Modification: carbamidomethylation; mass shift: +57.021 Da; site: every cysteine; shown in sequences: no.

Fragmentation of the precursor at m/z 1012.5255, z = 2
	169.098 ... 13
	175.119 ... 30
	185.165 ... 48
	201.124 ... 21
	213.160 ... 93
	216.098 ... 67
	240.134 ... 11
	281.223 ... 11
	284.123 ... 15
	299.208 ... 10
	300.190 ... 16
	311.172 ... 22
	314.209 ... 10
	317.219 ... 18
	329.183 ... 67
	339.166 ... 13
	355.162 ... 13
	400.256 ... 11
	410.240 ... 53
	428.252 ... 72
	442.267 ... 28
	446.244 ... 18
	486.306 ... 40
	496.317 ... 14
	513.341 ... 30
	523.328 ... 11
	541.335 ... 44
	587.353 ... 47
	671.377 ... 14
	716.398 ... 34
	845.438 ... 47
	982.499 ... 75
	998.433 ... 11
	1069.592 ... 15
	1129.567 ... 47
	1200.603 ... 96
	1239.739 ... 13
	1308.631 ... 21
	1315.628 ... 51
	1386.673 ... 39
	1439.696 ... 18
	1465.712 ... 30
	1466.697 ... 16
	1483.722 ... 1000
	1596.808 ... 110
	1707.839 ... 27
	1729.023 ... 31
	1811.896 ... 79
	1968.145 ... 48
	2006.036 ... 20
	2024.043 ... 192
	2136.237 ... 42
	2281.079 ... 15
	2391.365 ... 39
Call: VLSQLPADAFHEETPTLR 99%
Chemical formula: C90H142N24O29 | Error: -0.5 ppm | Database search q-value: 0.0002 | Protein's organism: Streptomyces rimosus | Measured neutral mass: 2023.036 Da | Order taken from the database: V1-L2, P15-L17
Annotation:
169.10 → internal-PA
175.12 → y1
185.17 → a2
201.12 → internal-LS
213.16 → b2
216.10 → internal-SQ
284.12 → internal-PAD
300.19 → b3
311.17 → internal-LSQ-H2O
329.18 → internal-LSQ
355.16 → internal-PADA
400.26 → a4
410.24 → b4-H2O
428.25 → b4
442.27 → internal-LSQL
486.31 → y4
513.34 → a5
523.33 → b5-H2O
541.34 → b5
587.35 → y5
716.40 → y6
845.44 → y7
982.50 → y8
1129.57 → y9
1200.60 → y10
1315.63 → y11
1386.67 → y12
1465.71 → y13-H2O
1466.70 → y13-NH3
1483.72 → y13
1596.81 → y14
1707.84 → y15-NH3
1811.90 → y16
2024.04 → parent

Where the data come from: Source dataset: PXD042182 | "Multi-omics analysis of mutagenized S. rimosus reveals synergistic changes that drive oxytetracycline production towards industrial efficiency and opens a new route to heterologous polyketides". The sample was prepared from Streptomyces rimosus subsp. rimosus. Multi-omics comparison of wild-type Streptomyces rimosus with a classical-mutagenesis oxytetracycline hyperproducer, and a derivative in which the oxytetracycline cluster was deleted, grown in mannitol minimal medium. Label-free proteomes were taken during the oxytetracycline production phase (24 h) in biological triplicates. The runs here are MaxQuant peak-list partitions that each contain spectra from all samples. Sample conditions: material: cells. Proteolysis was carried out with trypsin. What were the spectra measured on? Q Exactive HF. Charge deconvolution was applied to those fragments whose charge was readable.